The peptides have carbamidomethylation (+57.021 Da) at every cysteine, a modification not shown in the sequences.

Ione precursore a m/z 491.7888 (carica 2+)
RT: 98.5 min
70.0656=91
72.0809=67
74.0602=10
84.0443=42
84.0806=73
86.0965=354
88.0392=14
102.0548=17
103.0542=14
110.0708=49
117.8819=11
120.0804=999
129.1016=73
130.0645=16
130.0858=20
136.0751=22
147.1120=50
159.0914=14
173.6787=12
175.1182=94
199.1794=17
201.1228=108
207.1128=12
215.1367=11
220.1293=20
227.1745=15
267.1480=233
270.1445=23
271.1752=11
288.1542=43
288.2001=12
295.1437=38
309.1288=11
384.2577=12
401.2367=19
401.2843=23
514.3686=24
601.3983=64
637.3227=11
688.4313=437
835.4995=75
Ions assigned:
m/z 175.1182: y1 +R
m/z 288.2001: y2 +I
m/z 401.2843: y3 +L
m/z 514.3686: y4 +L
m/z 601.3983: y5 +S
m/z 688.4313: y6 +S
m/z 835.4995: y7 +F
m/z 295.1437: b2 +FF
m/z 271.1752: y2-NH3
m/z 384.2577: y3-NH3
m/z 267.1480: a2
m/z 199.1794: int LL-CO
m/z 201.1228: int SL
m/z 227.1745: int LL
m/z 270.1445: int SSL-H2O
m/z 288.1542: int SSL
m/z 401.2367: int SSLL
m/z 86.0965: immonium L/I
m/z 120.0804: immonium F
Ranking:
* FFSSLLIR: 99%
Formula: C48H75N11O11
Mass error: -1.7 ppm
Bonds covered: 7 of 7
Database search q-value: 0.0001

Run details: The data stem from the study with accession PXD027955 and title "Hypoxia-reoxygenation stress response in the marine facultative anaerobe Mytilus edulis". The analysed material came from Mytilus edulis. Experimental condition: material: digestive gland mitochondria; extract: phosphoprotein enrichment; treatment: hypoxia-reoxygenation (10 min anoxia, 15 min reoxygenation). Protein cleavage by trypsin. The instrument in this experiment was Q Exactive.